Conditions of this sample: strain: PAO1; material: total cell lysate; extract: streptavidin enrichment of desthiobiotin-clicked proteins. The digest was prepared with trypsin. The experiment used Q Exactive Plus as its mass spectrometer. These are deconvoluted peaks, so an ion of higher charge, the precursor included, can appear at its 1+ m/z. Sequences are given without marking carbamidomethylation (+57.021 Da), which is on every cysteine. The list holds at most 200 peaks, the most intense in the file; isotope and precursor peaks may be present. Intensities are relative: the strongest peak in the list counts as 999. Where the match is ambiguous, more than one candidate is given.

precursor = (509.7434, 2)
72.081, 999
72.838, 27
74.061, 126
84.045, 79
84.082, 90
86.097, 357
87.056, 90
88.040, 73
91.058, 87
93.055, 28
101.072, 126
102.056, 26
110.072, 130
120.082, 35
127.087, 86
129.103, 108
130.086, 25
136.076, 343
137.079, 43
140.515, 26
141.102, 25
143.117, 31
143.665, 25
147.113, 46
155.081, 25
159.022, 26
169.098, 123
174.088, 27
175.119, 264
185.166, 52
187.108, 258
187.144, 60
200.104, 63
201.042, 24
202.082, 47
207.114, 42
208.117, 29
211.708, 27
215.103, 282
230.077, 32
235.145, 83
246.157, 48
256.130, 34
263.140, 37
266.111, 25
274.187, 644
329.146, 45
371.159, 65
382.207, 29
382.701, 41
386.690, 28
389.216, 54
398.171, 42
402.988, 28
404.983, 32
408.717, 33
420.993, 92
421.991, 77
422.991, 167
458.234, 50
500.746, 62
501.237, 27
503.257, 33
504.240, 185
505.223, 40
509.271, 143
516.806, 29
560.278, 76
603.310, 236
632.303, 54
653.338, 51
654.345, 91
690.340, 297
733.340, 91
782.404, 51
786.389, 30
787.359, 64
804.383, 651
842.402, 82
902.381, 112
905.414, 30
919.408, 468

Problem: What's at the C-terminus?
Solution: R = arginine.

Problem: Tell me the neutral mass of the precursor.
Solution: Evaluating 2 × (m/z − 1.00728) gives 1017.472 Da.

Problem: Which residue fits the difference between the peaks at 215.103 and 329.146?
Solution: Measured gap 114.043 versus residue mass 114.043: a match to asparagine (N).

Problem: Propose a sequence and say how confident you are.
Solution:
- VDNSVDDVR	secure, 99%

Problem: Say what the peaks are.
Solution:
* 175.119 = y1
* 274.187 = y2
* 389.216 = y3
* 504.240 = y4
* 603.310 = y5
* 690.340 = y6
* 804.383 = y7
* 919.408 = y8
* 215.103 = b2
* 329.146 = b3
* 787.359 = y7-NH3
* 902.381 = y8-NH3
* 187.108 = a2
* 174.088 = NS-CO internal
* 202.082 = NS internal
* 230.077 = DN internal
* 72.081 = imm V
* 87.056 = imm N
* 88.040 = imm D

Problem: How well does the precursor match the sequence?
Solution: The computed m/z is 509.7436; the error is therefore -0.4 ppm.